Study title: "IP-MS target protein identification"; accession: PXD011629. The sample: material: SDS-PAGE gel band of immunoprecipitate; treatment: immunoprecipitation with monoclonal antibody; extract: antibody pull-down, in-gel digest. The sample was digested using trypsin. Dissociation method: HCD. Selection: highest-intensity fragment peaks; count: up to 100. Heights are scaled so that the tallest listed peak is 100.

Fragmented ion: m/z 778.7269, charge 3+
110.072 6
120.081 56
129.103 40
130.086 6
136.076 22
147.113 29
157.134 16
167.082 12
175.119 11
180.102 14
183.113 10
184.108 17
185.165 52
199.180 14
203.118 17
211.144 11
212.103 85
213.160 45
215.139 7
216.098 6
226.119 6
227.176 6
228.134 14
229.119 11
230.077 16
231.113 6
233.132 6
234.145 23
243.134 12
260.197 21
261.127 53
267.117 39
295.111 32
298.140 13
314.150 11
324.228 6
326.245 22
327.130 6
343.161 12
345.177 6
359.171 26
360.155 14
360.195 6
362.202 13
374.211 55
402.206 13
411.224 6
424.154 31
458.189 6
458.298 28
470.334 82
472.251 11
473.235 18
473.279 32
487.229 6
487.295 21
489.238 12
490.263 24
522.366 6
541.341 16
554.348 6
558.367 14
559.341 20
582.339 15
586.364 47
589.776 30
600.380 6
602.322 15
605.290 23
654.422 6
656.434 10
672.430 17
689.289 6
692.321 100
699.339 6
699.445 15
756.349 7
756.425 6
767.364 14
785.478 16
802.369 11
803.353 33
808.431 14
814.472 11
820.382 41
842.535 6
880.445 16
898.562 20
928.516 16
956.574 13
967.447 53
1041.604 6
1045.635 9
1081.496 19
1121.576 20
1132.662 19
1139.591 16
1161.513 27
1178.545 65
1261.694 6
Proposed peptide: VILM(ox)LLDNLDPNFQSDQQSK [99%]
Mods: oxidation on M4 | Formula: C101H164N26O35S | Precursor mass error: +0.7 ppm | Source protein: Histone-lysine N-methyltransferase EHMT2 (EHMT2, Q96KQ7) | Precursor neutral mass: 2333.159 Da | Order not shown by the fragments: V1-I2
Fragment ions:
| m/z | ion |
|---|---|
| 147.113 | y1 |
| 234.145 | y2 |
| 362.202 | y3 |
| 490.263 | y4 |
| 605.290 | y5 |
| 692.321 | y6 |
| 820.382 | y7 |
| 967.447 | y8 |
| 1081.496 | y9 |
| 1178.545 | y10 |
| 589.776 | y10^2+ |
| 213.160 | b2 |
| 326.245 | b3 |
| 473.279 | b4 |
| 586.364 | b5 |
| 699.445 | b6 |
| 814.472 | b7 |
| 928.516 | b8 |
| 1041.604 | b9 |
| 129.103 | y1-H2O |
| 130.086 | y1-NH3 |
| 345.177 | y3-NH3 |
| 472.251 | y4-H2O |
| 473.235 | y4-NH3 |
| 802.369 | y7-H2O |
| 803.353 | y7-NH3 |
| 1161.513 | y10-NH3 |
| 522.366 | b5-CH4SO |
| 1139.591 | b10-NH3 |
| 185.165 | a2 |
| 558.367 | a5 |
| 184.108 | int(PN-CO) |
| 199.180 | int(IL-CO) |
| 212.103 | int(PN) |
| 216.098 | int(QS) |
| 227.176 | int(IL) |
| 228.134 | int(NL) |
| 229.119 | int(LD) |
| 230.077 | int(DN) |
| 233.132 | int(LM(ox)-CO) |
| 261.127 | int(LM(ox)) |
| 327.130 | int(DPN) |
| 343.161 | int(LDN) |
| 359.171 | int(PNF) |
| 374.211 | int(ILM(ox)) |
| 458.189 | int(DNLD) |
| 487.229 | int(PNFQ) |
| 487.295 | int(ILM(ox)L) |
| 489.238 | int(M(ox)LLD) |
| 689.289 | int(PNFQSD) |
| 120.081 | F immonium |